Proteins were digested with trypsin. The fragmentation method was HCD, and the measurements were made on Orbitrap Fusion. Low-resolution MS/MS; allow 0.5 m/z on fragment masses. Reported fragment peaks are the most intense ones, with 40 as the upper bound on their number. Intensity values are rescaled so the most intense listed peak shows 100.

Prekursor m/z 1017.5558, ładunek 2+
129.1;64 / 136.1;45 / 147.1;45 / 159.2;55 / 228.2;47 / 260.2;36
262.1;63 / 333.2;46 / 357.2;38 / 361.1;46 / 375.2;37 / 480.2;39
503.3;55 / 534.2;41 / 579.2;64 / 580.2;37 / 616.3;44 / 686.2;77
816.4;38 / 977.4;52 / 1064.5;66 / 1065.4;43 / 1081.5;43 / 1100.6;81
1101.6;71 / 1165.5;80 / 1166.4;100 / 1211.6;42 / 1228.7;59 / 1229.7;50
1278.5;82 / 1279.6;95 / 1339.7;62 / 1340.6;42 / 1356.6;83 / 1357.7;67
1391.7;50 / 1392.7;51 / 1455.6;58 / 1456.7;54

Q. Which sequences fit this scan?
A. VAFNFVQQGNLSLLQDIK (99%)

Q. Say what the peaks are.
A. 147.1: y1; 260.2: y2; 375.2: y3; 503.3: y4; 616.3: y5; 816.4: y7; 1100.6: y10; 1228.7: y11; 1356.6: y12; 1455.6: y13; 579.2: b5; 1101.6: y10 isotope; 1229.7: y11 isotope; 1357.7: y12 isotope; 1456.7: y13 isotope

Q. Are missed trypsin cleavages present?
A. Zero.